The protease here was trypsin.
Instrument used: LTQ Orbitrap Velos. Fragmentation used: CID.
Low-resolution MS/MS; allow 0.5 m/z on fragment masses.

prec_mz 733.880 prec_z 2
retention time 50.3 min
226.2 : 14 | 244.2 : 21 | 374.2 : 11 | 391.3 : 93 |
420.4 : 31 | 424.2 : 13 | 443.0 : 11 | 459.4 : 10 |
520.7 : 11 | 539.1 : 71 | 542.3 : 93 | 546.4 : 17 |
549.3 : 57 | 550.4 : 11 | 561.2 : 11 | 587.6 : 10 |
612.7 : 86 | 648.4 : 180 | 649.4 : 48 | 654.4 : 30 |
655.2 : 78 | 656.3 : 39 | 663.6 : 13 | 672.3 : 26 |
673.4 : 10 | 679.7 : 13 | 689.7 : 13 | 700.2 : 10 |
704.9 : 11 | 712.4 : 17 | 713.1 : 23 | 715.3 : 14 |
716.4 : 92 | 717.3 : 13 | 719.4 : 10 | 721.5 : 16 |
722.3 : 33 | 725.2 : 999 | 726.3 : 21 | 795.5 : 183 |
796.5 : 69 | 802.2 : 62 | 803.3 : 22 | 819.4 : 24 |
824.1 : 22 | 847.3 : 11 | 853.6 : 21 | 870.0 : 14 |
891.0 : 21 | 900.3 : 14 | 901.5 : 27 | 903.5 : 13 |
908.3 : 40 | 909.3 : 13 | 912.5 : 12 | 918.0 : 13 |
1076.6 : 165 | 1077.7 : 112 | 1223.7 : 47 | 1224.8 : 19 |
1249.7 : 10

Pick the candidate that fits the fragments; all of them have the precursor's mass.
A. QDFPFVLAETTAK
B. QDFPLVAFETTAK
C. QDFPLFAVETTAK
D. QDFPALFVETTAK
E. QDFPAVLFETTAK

Best fit: D
Ion types: b and y; matched: 11 for A, 11 for B, 13 for C, 15 for D and 11 for E.

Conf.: firm
Annotation:
244.2	b2
391.3	b3
420.4	y4
539.1	y10^2
542.3	b5-NH3
549.3	y5
550.4	y5 M+1
612.7	y11^2
648.4	y6
649.4	y6 M+1
654.4	b6-H2O
655.2	b6-NH3
656.3	b6-NH3 M+1
672.3	b6
673.4	b6 M+1
725.2	precursor-H2O^2
795.5	y7
796.5	y7 M+1
819.4	b7
901.5	b8-NH3
1076.6	y10
1077.7	y10 M+1
1223.7	y11
1224.8	y11 M+1
1249.7	b11